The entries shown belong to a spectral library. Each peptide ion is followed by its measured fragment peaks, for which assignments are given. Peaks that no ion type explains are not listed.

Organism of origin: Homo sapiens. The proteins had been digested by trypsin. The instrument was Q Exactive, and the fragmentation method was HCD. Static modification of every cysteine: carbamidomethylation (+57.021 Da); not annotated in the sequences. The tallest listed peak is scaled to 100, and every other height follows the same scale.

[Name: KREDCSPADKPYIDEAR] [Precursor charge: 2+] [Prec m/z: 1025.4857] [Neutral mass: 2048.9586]
| Peak m/z | I(rel) | ion |
| ----- | ----- | ----- |
| 175.119 | 8 | y1 |
| 246.156 | 16 | y2 |
| 268.176 | 2 | b2-NH3 |
| 285.203 | 2 | b2 |
| 375.198 | 29 | y3 |
| 529.272 | 25 | b4 |
| 776.331 | 2 | b6 |
| 780.878 | 1 | b13++ |
| 863.424 | 10 | y7 |
| 883.390 | 2 | y15++ |
| 961.438 | 4 | y16++ |
| 974.491 | 3 | y8-NH3 |
| 991.518 | 92 | y8 |
| 1016.478 | 26 | p-H2O++ |
| 1016.974 | 47 | p-NH3++ |
| 1059.450 | 100 | b9 |
| 1187.542 | 7 | b10 |
| 1274.638 | 5 | y11 |
| 1361.664 | 2 | y12 |
| 1521.698 | 17 | y13 |
| 1675.772 | 21 | b14 |
| 1765.770 | 2 | y15 |
| 1804.813 | 7 | b15 |
| 1875.844 | 4 | b16 |
//
Conf.: 0.99

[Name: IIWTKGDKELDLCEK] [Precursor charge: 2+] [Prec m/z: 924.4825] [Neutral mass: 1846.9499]
| Peak m/z | I(rel) | ion |
| ----- | ----- | ----- |
| 129.102 | 33 | y1-H2O |
| 147.113 | 8 | y1 |
| 159.092 | 58 | imm. W |
| 199.180 | 49 | a2 |
| 209.162 | 13 | b2-H2O |
| 227.175 | 34 | b2 |
| 230.150 | 18 | internal TK |
| 258.145 | 6 | y2-H2O |
| 276.155 | 5 | y2 |
| 288.135 | 19 | internal WT |
| 413.254 | 16 | b3 |
| 436.186 | 24 | y3 |
| 514.302 | 14 | b4 |
| 549.270 | 39 | y4 |
| 664.295 | 21 | y5 |
| 667.834 | 19 | y11++ |
| 718.357 | 36 | y12++ |
| 777.379 | 17 | y6 |
| 802.388 | 7 | y13-H2O++ |
| 802.887 | 7 | y13-NH3++ |
| 811.396 | 100 | y13++ |
| 906.429 | 15 | y7 |
| 915.473 | 24 | p-H2O++ |
| 1034.515 | 29 | y8 |
| 1071.588 | 5 | b9 |
| 1149.549 | 8 | y9 |
| 1188.556 | 13 | y10-H2O |
| 1206.564 | 92 | y10 |
| 1299.698 | 27 | b11 |
| 1334.659 | 35 | y11 |
| 1412.777 | 7 | b12 |
| 1435.706 | 34 | y12 |
| 1621.788 | 26 | y13 |
//
Conf.: 0.99

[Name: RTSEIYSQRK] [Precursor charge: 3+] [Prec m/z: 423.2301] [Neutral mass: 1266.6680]
| Peak m/z | I(rel) | ion |
| ----- | ----- | ----- |
| 102.055 | 8 | imm. E |
| 129.102 | 15 | y1-H2O |
| 130.086 | 6 | y1-NH3 |
| 136.075 | 70 | imm. Y |
| 147.113 | 7 | y1 |
| 258.156 | 2 | b2 |
| 259.656 | 6 | y4++ |
| 286.187 | 2 | y2-NH3 |
| 327.177 | 3 | b3-H2O |
| 341.187 | 9 | y5++ |
| 345.188 | 10 | b3 |
| 372.198 | 3 | internal SQR |
| 414.244 | 2 | y3-NH3 |
| 417.558 | 2 | p-NH3+++ |
| 431.271 | 8 | y3 |
| 446.235 | 19 | a4 |
| 456.219 | 2 | b4-H2O |
| 457.202 | 3 | b4-NH3 |
| 474.230 | 100 | b4 |
| 500.293 | 3 | y4-H2O |
| 501.276 | 6 | y4-NH3 |
| 518.304 | 63 | y4 |
| 535.261 | 3 | internal YSQR |
| 559.319 | 16 | a5 |
| 569.303 | 2 | b5-H2O |
| 570.292 | 6 | b5-NH3 |
| 587.313 | 43 | b5 |
| 663.356 | 5 | y5-H2O |
| 664.342 | 5 | y5-NH3 |
| 681.366 | 53 | y5 |
| 722.381 | 3 | a6 |
| 750.377 | 4 | b6 |
| 794.450 | 4 | y6 |
//
Conf.: 0.99

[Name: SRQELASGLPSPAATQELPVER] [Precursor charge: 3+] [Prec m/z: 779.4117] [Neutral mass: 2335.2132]
| Peak m/z | I(rel) | ion |
| ----- | ----- | ----- |
| 141.102 | 5 | internal PA-CO |
| 157.097 | 6 | internal PS-CO |
| 167.081 | 3 | internal PS-H2O |
| 169.097 | 10 | internal PA |
| 175.119 | 7 | y1 |
| 185.092 | 9 | internal PS |
| 230.113 | 3 | internal TQ |
| 240.134 | 9 | internal PAA |
| 258.144 | 3 | internal SGL |
| 304.161 | 3 | y2 |
| 341.181 | 3 | internal PAAT |
| 353.181 | 7 | internal PSPA |
| 406.207 | 5 | b8-H2O++ |
| 415.211 | 3 | b8++ |
| 424.218 | 4 | internal PSPAA |
| 469.240 | 3 | internal PAATQ |
| 471.752 | 3 | b9++ |
| 483.255 | 3 | y4-NH3 |
| 500.281 | 42 | y4 |
| 501.240 | 4 | b4 |
| 525.265 | 3 | internal PSPAAT |
| 596.818 | 11 | y11-H2O++ |
| 598.277 | 3 | internal PAATQE |
| 605.823 | 38 | y11++ |
| 613.365 | 24 | y5 |
| 614.322 | 4 | b5 |
| 647.840 | 3 | b13++ |
| 649.341 | 3 | y12++ |
| 685.362 | 6 | b6 |
| 688.860 | 5 | y13-H2O++ |
| 697.866 | 12 | y13++ |
| 742.407 | 27 | y6 |
| 772.390 | 5 | b7 |
| 829.413 | 42 | b8 |
| 853.439 | 5 | y7-NH3 |
| 870.466 | 22 | y7 |
| 914.503 | 40 | a9 |
| 924.488 | 3 | b9-H2O |
| 942.497 | 100 | b9 |
| 971.512 | 32 | y8 |
| 1025.529 | 3 | y9-NH3 |
| 1042.550 | 24 | y9 |
| 1098.586 | 10 | a11 |
| 1108.570 | 8 | b11-H2O |
| 1113.587 | 12 | y10 |
| 1126.582 | 32 | b11 |
| 1192.624 | 4 | y11-H2O |
| 1210.641 | 33 | y11 |
| 1294.670 | 5 | b13 |
| 1297.672 | 9 | y12 |
| 1365.709 | 5 | b14 |
| 1376.715 | 3 | y13-H2O |
| 1394.726 | 26 | y13 |
//
Conf.: 0.99

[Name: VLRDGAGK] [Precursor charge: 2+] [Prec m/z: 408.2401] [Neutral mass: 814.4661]
| Peak m/z | I(rel) | ion |
| ----- | ----- | ----- |
| 101.107 | 4 | imm. K |
| 112.087 | 3 | imm. R-NH3 |
| 129.102 | 100 | y1-H2O |
| 130.086 | 49 | y1-NH3 |
| 147.112 | 44 | y1 |
| 185.164 | 32 | a2 |
| 186.123 | 21 | y2-H2O |
| 187.107 | 4 | y2-NH3 |
| 204.134 | 47 | y2 |
| 213.159 | 4 | b2 |
| 332.192 | 26 | y4 |
| 358.705 | 24 | y7++ |
| 399.234 | 16 | p-H2O++ |
| 447.218 | 5 | y5 |
| 484.286 | 36 | b4 |
| 513.315 | 3 | a5 |
| 541.309 | 19 | b5 |
| 584.349 | 42 | a6 |
| 586.293 | 16 | y6-NH3 |
| 603.318 | 31 | y6 |
| 612.345 | 55 | b6 |
| 641.369 | 32 | a7 |
| 669.366 | 98 | b7 |
| 698.393 | 10 | y7-H2O |
| 699.379 | 17 | y7-NH3 |
| 716.402 | 49 | y7 |
//
Conf.: 0.99